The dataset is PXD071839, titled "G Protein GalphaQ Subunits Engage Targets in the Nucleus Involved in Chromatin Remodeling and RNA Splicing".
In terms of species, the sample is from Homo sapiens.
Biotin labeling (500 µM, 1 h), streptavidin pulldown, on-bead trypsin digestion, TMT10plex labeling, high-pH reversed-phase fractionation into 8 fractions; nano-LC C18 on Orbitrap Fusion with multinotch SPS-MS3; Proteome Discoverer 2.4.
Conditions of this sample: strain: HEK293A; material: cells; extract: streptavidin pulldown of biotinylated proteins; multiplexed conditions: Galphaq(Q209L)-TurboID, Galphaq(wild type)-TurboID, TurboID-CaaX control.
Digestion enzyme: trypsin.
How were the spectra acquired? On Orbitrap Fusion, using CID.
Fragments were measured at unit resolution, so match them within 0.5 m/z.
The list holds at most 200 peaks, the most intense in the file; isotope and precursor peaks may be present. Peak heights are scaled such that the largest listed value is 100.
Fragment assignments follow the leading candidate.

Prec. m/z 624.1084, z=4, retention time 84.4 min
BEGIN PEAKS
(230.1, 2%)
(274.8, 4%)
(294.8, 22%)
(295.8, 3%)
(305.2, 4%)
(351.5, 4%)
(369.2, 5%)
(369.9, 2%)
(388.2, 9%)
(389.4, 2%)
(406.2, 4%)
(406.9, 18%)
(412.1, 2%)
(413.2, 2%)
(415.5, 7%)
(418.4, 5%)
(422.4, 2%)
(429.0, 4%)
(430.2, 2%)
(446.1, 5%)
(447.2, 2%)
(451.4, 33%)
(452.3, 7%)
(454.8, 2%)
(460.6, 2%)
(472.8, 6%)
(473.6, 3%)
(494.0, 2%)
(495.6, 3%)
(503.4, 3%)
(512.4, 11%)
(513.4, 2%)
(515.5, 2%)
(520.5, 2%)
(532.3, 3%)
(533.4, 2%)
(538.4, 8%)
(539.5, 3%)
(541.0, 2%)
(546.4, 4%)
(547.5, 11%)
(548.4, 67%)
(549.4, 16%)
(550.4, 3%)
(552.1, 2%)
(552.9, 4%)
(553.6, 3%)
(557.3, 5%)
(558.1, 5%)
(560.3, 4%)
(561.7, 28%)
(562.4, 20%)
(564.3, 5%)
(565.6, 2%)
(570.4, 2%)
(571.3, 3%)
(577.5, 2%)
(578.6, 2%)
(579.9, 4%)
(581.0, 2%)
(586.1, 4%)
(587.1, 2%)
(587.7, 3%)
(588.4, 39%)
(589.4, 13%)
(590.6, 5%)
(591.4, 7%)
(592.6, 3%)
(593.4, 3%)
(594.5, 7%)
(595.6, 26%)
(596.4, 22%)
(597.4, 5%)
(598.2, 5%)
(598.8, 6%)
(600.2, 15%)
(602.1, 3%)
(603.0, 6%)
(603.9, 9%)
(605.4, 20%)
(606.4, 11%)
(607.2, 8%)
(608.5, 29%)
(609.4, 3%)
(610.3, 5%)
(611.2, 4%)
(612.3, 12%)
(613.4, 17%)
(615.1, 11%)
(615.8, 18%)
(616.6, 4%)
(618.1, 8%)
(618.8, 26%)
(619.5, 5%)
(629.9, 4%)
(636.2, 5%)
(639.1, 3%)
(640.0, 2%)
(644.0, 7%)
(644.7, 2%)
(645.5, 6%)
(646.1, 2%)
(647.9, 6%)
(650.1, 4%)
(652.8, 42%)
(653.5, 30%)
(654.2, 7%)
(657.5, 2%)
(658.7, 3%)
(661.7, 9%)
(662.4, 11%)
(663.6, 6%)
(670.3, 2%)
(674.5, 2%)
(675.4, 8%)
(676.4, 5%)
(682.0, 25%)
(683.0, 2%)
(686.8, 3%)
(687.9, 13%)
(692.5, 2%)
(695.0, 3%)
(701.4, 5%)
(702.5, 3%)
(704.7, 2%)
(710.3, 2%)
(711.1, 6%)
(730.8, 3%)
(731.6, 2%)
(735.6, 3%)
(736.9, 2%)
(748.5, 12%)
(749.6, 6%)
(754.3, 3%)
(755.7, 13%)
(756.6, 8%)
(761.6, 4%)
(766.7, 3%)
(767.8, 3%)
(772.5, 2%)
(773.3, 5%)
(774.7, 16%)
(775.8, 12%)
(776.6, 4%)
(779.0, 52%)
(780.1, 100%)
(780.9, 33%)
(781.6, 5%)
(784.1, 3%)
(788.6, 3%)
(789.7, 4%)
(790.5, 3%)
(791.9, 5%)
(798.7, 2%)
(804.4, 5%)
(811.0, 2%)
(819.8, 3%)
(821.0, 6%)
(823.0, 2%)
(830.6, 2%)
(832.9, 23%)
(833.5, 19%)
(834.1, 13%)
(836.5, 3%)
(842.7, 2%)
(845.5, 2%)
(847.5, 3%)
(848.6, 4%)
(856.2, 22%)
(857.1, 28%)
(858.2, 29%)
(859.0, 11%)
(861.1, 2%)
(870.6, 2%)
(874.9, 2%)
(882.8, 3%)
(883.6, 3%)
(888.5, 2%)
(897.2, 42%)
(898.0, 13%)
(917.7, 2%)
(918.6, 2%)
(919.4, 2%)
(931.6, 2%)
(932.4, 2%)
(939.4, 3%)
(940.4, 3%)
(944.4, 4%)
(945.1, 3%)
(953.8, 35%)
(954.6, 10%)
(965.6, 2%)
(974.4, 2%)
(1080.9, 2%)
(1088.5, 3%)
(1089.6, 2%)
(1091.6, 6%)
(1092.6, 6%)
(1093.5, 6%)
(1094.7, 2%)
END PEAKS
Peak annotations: 451.4 = y1 +K(+304.21) | 588.4 = y2 +H | 294.8 = y2^2 | 418.4 = b1 +(+304.21)-L | 546.4 = b2 +Q | 675.4 = b3 +E | 804.4 = b4 +E | 618.8 = b5^2 +K(+304.21) | 832.9 = b9^2 | 897.2 = b10^2 +Q | 953.8 = b11^2 +I | 682.0 = b12^3 +H | 452.3 = y1 isotope | 589.4 = y2 isotope
Possible peptides:
#1 (+304.21)-LQEEK(+304.21)PSEDQIHK(+304.21)	confident
Formula: C91[13C]21H184N22[15N]6O34 | Error: -0.5 ppm | Matched intensity: 17% | Bond coverage: 9 of 12 | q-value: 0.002 | Protein match: E3 ubiquitin-protein ligase RNF169 (RNF169, Q8NCN4) | Position in protein: 198-210 | Observed mass: 2492.404 Da